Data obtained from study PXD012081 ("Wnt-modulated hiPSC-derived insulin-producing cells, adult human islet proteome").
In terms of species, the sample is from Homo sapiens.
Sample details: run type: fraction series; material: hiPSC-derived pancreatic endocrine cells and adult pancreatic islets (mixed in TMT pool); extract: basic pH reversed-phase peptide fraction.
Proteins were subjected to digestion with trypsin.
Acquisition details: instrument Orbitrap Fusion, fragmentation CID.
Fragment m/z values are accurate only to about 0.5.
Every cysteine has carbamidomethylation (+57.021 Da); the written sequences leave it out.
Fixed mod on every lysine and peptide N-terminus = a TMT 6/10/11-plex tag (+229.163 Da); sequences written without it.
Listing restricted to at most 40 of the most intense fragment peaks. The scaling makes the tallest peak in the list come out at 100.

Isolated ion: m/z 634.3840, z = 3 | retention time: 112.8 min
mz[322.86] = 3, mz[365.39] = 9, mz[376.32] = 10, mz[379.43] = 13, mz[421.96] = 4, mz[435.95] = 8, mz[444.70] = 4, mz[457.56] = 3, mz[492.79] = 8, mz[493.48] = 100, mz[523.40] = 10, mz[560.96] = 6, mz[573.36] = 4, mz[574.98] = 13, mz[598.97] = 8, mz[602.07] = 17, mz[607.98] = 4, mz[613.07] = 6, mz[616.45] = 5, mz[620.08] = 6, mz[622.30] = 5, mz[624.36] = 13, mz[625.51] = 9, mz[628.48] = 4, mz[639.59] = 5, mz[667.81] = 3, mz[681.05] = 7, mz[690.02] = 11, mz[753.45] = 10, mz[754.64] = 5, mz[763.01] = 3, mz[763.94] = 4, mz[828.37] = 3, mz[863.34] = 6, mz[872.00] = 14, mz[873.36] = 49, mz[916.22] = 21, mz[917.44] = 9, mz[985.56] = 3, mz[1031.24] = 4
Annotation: {"376.32": "y1", "523.40": "y2", "624.36": "y3", "753.45": "y4", "322.86": "b2^2", "379.43": "b3^2", "435.95": "b4^2", "985.56": "b5", "493.48": "b5^2", "574.98": "b6^2", "639.59": "b7^2", "690.02": "b8^2", "681.05": "b8-H2O^2", "616.45": "a2", "754.64": "y4 M+1"}
Plausible peptides:
  KGLIDYETFK (near certain, 99%)
Modified residues: only the fixed ones
Elemental formula: C81[13C]12H148N15[15N]3O23
Monoisotopic mass: 1900.1278 Da
Error: +1.2 ppm
Explained intensity: 50%
Bond coverage: 8 of 9
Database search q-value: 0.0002
Protein: Desmoplakin (DSP, P15924)
Position in protein: 2485-2494
Taxon: Homo sapiens
Observed mass: 1900.130 Da